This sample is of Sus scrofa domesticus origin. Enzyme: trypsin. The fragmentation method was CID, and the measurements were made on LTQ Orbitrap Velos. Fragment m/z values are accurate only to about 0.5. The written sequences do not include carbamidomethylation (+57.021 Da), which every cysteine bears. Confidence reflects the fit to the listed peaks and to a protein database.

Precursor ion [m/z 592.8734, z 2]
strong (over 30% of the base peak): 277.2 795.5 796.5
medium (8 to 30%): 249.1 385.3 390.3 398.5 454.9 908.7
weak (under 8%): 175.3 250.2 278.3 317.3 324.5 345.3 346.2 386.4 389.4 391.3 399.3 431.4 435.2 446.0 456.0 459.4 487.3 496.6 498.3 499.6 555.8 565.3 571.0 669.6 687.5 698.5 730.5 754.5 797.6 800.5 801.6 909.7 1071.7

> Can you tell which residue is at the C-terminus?
R, arginine.

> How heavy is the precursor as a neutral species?
It comes to 1183.732 Da, via (m/z − 1.00728) × 2.

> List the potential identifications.
  IYLPLSLPLR, confident

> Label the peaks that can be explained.
m/z 249.1: a2
m/z 277.2: b2
m/z 385.3: y3
m/z 386.4: y3 M+1
m/z 390.3: b3
m/z 391.3: b3 M+1
m/z 398.5: y7++
m/z 446.0: y8-H2O++
m/z 454.9: y8++
m/z 487.3: b4
m/z 498.3: y4
m/z 687.5: b6
m/z 795.5: y7
m/z 796.5: y7 M+1
m/z 800.5: b7
m/z 801.6: b7 M+1
m/z 908.7: y8
m/z 909.7: y8 M+1

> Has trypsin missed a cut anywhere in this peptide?
No site was missed.

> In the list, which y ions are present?
y3, y4, y7 and y8.

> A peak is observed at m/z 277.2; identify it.
The ion b2 gives the peak at m/z 277.2; it corresponds to the first 2 residues (IY), charge 1+.